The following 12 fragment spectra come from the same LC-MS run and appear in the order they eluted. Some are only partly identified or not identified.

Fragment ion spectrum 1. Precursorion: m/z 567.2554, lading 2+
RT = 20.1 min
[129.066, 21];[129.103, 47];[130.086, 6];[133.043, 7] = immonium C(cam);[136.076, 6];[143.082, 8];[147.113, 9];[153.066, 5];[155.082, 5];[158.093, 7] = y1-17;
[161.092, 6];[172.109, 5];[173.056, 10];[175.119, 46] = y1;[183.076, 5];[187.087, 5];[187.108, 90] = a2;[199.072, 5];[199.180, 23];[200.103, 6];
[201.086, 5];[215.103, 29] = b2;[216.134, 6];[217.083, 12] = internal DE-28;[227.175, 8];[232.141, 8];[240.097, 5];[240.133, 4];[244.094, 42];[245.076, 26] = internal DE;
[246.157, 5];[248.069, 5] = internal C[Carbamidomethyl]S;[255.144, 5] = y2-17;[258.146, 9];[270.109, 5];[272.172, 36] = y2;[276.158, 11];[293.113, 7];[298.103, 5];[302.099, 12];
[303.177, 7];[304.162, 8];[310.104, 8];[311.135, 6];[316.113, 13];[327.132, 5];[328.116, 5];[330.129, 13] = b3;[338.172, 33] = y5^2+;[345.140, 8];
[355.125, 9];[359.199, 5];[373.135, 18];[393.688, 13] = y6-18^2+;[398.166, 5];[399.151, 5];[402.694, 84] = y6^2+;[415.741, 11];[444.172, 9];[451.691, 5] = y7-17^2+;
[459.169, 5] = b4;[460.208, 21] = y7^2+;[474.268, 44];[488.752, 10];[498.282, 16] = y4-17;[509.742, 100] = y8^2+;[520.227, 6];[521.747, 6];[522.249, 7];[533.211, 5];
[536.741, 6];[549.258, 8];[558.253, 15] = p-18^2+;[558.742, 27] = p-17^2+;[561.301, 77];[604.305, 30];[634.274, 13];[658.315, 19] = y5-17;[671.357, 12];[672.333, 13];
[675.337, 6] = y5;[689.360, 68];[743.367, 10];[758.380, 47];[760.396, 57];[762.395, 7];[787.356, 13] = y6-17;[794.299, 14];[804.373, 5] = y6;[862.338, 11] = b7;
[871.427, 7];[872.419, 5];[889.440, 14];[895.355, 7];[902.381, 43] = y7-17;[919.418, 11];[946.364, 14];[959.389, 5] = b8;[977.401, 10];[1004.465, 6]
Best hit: DVDEC[Carbamidomethyl]SRPR
Assignment confidence: 0.99
Also possible: none
Monoisotopic mass: 1132.4931 Da
Intensity explained: 42%

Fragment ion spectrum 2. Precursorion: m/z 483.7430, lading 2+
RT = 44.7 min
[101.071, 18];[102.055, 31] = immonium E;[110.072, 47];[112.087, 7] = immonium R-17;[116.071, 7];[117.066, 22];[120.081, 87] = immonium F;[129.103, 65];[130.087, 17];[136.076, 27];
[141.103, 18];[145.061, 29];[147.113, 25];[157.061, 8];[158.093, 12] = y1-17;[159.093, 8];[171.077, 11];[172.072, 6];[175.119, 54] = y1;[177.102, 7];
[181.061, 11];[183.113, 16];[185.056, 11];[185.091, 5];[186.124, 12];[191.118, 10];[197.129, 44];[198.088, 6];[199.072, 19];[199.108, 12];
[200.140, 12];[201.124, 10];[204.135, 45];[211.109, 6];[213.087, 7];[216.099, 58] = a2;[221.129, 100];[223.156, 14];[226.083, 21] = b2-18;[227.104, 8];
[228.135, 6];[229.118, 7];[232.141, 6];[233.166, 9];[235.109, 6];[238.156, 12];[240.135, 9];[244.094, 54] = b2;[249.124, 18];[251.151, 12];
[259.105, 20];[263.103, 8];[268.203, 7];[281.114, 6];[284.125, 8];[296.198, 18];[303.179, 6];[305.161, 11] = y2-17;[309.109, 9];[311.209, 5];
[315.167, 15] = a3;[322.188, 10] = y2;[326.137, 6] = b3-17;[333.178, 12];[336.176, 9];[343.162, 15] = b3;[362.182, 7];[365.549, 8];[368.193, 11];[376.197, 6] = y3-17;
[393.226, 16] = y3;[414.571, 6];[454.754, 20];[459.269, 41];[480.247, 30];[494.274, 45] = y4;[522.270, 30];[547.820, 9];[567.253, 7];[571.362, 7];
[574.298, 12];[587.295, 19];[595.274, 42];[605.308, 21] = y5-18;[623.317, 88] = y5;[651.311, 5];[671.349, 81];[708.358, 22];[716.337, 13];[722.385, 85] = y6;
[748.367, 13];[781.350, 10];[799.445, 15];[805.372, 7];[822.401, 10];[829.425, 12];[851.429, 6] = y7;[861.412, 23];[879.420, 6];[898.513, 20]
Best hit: NEVETAFR picked at isotope +1
Assignment confidence: 0.99
Also possible: none
Monoisotopic mass: 964.4614 Da
Intensity explained: 32%
Organism: Bombyx mori

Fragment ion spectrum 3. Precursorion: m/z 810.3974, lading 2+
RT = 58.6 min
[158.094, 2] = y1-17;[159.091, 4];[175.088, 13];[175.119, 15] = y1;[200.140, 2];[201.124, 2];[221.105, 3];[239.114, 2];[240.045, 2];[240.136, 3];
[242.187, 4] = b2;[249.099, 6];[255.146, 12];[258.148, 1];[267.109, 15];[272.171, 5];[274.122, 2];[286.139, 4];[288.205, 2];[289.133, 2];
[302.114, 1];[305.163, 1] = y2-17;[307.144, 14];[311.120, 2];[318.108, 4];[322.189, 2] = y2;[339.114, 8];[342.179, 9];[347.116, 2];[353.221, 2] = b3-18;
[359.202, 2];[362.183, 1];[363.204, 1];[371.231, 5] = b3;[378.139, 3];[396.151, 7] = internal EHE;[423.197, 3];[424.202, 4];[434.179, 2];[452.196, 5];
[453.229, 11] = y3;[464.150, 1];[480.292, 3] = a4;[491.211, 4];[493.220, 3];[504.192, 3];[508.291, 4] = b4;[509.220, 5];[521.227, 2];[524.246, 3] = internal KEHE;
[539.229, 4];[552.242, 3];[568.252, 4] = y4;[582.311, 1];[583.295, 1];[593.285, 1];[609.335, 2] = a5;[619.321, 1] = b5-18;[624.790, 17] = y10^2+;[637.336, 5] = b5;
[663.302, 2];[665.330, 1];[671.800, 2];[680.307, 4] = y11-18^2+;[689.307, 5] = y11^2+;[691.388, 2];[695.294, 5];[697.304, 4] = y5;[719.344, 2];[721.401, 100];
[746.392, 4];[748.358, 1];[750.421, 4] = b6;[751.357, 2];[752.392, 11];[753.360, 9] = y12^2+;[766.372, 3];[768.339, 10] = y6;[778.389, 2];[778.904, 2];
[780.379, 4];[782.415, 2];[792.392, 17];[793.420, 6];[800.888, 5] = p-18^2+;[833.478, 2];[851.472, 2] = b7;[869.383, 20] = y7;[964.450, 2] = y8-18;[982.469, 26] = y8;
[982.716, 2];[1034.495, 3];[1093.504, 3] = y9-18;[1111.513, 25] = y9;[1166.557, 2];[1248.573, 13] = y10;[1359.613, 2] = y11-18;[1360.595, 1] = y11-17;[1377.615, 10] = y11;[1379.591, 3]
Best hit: IKEHELTAEDMFR picked at isotope +1
Assignment confidence: 0.99
Also possible: none
Monoisotopic mass: 1617.7821 Da
Intensity explained: 40%

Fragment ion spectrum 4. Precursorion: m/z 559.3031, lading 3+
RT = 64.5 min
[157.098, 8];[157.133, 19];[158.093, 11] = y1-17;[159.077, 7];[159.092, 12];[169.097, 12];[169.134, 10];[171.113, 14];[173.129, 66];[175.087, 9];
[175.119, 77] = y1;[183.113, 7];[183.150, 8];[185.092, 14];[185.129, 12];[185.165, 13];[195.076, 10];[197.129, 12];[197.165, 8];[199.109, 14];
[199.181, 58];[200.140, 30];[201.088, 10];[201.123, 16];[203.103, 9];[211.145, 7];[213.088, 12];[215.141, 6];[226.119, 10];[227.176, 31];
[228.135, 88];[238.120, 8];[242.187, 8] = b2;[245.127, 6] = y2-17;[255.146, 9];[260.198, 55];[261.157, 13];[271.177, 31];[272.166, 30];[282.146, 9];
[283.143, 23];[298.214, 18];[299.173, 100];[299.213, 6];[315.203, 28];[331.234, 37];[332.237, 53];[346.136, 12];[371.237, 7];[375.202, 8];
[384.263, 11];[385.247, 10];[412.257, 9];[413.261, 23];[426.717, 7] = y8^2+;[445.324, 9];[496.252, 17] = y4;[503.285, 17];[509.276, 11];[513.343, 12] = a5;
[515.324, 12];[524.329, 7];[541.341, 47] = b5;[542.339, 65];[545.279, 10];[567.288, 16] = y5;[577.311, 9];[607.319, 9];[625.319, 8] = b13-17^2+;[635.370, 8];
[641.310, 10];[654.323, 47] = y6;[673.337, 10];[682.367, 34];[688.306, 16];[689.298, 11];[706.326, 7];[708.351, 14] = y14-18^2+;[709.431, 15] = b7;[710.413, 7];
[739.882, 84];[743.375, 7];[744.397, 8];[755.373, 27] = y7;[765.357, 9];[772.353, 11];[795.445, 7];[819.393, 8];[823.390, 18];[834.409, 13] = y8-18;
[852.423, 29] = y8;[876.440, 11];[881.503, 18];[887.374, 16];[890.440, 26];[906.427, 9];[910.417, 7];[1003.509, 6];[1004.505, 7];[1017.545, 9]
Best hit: KIEGLPANPTSASFSR picked at isotope +1
Assignment confidence: 0.98
Also possible: none
Monoisotopic mass: 1673.8737 Da
Intensity explained: 19%

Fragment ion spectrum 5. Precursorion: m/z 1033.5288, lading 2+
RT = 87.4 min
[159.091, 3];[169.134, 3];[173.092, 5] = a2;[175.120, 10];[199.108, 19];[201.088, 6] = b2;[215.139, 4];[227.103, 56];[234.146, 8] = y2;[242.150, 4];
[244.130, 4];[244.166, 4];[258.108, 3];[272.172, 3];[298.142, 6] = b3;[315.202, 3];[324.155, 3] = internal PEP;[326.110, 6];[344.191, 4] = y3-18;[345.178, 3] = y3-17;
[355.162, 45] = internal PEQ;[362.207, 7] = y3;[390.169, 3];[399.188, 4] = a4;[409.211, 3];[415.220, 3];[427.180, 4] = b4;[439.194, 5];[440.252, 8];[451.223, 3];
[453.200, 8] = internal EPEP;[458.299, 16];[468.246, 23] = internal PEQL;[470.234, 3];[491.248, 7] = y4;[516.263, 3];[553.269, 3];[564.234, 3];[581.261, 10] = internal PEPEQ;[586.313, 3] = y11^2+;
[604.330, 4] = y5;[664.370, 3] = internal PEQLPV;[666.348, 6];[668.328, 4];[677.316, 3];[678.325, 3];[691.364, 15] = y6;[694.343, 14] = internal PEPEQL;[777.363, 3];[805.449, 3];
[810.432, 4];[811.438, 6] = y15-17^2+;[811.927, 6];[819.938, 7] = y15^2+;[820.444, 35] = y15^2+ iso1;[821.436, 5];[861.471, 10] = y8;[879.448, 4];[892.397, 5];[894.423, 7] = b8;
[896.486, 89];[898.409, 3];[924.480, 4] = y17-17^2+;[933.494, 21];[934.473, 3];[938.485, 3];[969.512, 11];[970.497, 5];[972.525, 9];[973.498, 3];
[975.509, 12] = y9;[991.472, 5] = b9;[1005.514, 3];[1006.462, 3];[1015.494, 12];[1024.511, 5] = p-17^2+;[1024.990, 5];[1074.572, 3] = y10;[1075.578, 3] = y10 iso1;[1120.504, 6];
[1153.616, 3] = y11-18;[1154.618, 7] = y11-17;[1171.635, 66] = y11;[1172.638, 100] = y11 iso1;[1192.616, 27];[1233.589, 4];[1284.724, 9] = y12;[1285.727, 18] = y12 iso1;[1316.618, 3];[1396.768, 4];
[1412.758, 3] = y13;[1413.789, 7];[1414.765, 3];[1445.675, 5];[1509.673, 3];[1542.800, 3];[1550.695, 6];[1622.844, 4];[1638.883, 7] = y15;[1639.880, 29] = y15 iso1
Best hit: AEPEPEQLPVNGLSLEQSK picked at isotope +1
Assignment confidence: 0.99
Also possible: none
Monoisotopic mass: 2064.0375 Da
Intensity explained: 53%
Organism: Bombyx mori

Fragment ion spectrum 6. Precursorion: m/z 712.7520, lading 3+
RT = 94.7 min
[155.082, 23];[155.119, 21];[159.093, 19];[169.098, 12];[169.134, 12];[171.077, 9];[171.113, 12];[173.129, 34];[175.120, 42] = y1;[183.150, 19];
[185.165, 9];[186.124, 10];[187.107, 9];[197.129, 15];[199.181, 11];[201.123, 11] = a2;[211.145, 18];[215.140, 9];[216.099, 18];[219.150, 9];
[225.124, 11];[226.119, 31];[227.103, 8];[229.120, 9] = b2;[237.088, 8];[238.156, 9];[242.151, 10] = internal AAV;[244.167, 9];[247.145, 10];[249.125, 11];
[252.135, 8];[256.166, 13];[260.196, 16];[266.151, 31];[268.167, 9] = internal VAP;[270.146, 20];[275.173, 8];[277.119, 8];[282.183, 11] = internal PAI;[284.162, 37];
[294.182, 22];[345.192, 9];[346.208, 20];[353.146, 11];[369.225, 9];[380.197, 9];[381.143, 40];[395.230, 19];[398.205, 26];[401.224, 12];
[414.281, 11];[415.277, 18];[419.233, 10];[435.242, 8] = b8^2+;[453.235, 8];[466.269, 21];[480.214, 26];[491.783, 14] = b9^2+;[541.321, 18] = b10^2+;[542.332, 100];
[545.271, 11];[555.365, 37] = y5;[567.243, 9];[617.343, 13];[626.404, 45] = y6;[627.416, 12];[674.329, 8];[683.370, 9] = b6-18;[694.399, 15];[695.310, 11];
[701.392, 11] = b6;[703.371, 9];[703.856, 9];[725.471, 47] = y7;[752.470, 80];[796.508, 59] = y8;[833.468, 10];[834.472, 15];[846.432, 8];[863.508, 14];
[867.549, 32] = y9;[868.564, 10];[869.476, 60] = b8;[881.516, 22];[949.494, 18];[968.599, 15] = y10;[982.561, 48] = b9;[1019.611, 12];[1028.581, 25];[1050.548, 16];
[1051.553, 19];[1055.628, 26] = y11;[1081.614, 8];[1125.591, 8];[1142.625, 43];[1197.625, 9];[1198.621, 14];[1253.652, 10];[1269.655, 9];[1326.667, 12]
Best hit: LDIK[Carbamidomethyl]SSPAIVSTAAVAPIAVR
Assignment confidence: 0.70
Also possible: none

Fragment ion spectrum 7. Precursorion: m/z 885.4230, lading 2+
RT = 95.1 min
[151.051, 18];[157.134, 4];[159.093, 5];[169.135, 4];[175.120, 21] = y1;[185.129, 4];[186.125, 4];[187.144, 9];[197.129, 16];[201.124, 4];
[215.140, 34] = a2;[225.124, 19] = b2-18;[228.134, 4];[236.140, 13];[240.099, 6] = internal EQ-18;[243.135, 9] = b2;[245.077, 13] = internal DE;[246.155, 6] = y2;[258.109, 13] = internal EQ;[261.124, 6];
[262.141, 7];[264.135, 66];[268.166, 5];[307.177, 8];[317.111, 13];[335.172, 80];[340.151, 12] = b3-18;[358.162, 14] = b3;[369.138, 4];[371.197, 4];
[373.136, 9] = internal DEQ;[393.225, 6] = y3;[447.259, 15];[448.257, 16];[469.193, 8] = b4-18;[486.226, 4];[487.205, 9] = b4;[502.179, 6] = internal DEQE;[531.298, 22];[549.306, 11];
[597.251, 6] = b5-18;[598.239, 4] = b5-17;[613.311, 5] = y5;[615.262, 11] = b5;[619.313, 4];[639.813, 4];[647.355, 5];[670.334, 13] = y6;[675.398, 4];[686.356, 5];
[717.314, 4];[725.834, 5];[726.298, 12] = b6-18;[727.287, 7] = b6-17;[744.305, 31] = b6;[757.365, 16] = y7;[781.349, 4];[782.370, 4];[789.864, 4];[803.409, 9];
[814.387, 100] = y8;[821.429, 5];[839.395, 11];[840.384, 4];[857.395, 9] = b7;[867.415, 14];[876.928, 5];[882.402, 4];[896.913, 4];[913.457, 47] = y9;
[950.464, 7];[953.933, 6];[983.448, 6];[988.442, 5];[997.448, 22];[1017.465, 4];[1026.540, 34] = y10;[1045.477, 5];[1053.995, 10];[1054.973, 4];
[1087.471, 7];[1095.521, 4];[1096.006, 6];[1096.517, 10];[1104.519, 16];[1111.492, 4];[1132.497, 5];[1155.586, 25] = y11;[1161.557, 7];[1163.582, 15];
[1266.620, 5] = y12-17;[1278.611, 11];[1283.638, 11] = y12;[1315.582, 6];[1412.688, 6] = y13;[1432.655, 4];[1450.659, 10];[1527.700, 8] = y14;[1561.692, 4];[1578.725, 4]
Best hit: [Acetyl]-SLDEQELVGSGGYFAR
Assignment confidence: 0.70
Also possible: none

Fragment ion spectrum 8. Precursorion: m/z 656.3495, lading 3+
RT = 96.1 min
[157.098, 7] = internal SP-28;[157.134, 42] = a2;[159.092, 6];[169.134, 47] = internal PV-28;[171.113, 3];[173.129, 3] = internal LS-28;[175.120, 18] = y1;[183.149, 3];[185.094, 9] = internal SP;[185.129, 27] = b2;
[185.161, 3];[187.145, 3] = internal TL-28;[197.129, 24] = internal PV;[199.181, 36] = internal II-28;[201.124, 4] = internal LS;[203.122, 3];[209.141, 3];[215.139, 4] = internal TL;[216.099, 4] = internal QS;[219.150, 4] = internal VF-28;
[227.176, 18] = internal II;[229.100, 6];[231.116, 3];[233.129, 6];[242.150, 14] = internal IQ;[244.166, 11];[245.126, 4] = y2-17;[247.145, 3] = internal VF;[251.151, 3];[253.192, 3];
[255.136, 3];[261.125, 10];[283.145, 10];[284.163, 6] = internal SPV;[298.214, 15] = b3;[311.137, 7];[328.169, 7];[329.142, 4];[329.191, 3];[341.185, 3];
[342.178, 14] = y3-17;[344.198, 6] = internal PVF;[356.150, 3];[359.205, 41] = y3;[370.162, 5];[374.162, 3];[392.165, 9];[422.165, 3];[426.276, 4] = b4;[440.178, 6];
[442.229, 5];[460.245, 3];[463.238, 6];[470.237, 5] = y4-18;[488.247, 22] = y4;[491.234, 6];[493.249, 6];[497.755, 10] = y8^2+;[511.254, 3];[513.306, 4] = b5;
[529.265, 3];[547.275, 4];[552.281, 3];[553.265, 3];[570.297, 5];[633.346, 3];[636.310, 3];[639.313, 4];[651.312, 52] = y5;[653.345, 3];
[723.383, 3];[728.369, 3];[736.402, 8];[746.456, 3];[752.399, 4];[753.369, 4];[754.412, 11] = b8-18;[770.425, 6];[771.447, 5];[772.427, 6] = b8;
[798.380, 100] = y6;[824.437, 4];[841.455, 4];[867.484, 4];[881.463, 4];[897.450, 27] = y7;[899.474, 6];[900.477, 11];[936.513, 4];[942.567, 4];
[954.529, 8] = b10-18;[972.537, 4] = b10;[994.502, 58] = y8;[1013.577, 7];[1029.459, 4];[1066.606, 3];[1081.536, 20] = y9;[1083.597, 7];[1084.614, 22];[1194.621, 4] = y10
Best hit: AIIQSGTTLSPVFYEPSR picked at isotope +1
Assignment confidence: 0.99
Also possible: none
Monoisotopic mass: 1965.0207 Da
Intensity explained: 69%
Organism: Bombyx mori

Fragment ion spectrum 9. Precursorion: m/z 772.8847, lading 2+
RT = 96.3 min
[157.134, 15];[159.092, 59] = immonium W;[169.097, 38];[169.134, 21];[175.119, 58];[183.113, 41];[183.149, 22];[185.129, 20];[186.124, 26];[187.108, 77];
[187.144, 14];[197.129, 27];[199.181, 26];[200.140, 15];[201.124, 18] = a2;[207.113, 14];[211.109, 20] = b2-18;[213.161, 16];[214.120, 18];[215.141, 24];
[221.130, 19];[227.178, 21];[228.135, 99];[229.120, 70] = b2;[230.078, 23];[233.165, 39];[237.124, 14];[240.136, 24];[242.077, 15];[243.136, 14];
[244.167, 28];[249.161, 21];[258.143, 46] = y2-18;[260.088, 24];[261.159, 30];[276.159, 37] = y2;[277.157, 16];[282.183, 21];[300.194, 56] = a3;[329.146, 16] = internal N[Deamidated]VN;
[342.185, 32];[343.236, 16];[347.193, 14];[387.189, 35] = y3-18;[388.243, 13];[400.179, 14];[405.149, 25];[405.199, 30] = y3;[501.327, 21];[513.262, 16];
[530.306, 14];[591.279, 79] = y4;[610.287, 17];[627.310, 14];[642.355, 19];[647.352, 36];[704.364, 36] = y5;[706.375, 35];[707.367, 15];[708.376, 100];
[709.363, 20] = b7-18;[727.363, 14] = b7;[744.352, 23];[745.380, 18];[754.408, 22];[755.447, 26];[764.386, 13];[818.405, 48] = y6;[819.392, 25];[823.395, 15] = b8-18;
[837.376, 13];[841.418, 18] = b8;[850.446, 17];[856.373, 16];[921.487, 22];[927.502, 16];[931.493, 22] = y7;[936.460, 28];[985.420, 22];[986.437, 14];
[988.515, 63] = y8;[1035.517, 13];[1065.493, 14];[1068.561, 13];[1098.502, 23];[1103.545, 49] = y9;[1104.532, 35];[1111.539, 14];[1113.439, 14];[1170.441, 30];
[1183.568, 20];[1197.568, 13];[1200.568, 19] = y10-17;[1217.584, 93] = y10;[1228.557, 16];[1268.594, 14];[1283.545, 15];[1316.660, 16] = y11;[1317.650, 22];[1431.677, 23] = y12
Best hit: LN[Deamidated]VNDGLNLWEEK
Assignment confidence: 0.85
Also possible: none
Monoisotopic mass: 1543.7518 Da
Intensity explained: 33%

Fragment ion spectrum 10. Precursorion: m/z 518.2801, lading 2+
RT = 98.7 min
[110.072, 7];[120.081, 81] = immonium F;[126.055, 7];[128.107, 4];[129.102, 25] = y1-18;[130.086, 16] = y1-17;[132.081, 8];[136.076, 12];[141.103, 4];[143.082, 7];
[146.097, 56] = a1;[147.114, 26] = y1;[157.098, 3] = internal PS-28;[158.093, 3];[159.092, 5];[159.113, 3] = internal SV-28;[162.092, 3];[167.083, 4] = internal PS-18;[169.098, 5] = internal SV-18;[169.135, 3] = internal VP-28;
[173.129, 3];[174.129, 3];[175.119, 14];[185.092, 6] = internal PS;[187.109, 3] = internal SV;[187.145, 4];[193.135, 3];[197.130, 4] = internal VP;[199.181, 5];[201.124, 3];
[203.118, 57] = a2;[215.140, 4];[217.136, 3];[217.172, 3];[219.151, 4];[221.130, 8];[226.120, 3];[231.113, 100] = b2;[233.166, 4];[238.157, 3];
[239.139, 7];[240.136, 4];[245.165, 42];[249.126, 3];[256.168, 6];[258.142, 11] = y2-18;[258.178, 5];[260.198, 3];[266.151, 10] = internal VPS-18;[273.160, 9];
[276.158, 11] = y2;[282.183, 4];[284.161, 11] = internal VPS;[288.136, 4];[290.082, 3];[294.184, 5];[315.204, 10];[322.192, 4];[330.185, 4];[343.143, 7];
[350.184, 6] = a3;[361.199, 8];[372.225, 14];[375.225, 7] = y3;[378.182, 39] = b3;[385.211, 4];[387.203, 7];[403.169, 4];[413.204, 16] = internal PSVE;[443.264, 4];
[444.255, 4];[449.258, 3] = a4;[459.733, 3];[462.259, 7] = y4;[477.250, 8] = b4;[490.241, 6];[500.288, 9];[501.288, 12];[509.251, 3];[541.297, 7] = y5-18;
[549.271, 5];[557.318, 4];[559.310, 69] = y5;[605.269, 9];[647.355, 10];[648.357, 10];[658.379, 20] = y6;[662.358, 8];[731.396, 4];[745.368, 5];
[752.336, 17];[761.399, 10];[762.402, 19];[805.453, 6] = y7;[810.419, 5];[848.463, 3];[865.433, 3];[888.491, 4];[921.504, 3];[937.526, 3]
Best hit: [Delta:H(2)C(2)]-FGFVPSVEK
Assignment confidence: 0.75
Also possible: none

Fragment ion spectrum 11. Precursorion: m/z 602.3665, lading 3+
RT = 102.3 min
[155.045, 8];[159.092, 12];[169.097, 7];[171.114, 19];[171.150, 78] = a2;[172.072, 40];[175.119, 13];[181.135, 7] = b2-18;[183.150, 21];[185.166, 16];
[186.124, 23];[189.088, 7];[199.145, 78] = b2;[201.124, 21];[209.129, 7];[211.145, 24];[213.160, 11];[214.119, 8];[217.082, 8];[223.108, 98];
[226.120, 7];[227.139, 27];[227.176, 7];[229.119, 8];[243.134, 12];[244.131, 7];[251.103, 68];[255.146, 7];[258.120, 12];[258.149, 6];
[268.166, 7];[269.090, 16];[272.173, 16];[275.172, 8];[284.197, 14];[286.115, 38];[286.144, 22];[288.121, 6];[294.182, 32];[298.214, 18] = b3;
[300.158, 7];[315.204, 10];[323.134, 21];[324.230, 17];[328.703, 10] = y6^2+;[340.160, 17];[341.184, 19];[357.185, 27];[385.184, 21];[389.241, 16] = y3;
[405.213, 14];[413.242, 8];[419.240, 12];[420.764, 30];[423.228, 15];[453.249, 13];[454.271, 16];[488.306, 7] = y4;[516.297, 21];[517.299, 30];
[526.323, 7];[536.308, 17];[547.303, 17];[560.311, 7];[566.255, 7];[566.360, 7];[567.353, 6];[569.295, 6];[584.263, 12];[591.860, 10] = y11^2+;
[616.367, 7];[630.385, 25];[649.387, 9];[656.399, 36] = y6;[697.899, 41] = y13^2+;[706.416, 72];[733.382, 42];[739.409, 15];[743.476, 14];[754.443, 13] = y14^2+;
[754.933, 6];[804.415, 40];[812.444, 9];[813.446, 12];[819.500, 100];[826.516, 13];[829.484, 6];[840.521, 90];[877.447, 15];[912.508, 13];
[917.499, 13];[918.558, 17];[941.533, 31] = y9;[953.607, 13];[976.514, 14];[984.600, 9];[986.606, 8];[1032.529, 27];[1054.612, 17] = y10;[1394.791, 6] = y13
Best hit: VVVLPDKIDGLPAVLEK
Assignment confidence: 0.99
Also possible: none
Monoisotopic mass: 1804.0710 Da
Intensity explained: 18%

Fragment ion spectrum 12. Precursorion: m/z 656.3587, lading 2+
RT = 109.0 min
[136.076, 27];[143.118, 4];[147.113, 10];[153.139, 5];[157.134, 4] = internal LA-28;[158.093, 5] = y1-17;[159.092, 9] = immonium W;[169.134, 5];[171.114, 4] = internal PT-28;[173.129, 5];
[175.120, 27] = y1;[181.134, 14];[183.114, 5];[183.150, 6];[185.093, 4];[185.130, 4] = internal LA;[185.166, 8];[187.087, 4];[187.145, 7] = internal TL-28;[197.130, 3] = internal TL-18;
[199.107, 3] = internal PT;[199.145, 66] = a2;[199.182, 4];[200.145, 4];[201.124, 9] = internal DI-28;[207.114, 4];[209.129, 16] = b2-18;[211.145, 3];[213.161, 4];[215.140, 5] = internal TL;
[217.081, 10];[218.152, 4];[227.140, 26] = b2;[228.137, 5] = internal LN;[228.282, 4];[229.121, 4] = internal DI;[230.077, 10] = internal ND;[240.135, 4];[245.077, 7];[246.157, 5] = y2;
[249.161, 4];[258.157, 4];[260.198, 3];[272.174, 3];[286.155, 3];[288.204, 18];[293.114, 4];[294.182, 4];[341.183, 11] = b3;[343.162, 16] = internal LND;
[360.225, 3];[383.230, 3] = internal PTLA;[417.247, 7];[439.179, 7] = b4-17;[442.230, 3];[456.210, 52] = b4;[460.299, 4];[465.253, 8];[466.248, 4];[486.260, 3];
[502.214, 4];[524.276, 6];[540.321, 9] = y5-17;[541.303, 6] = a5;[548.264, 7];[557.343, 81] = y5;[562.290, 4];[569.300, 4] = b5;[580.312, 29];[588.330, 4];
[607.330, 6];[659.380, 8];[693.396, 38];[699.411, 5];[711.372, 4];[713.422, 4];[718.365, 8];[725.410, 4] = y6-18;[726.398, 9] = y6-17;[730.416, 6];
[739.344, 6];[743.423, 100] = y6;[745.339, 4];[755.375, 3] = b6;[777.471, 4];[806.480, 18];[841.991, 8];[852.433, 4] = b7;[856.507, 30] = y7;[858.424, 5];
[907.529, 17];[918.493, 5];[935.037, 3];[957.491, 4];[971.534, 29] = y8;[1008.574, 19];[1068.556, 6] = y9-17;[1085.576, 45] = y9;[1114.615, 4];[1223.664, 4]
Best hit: [Acetyl]-ALNDIWPTLAR
Assignment confidence: 0.80
Also possible: none

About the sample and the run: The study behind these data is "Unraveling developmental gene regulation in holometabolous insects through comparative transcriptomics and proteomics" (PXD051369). The sample originates from Bombyx mori. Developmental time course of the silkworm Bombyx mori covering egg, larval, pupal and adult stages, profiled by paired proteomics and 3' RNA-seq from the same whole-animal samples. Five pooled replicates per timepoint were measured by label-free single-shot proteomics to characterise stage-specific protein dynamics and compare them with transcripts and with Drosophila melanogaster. Experimental condition: material: whole animal; time: pupa, day 3 post-pupation; stage: pupa. Proteolysis: trypsin. The peptide ions were fragmented by HCD; the mass spectrometer was Orbitrap Exploris 480.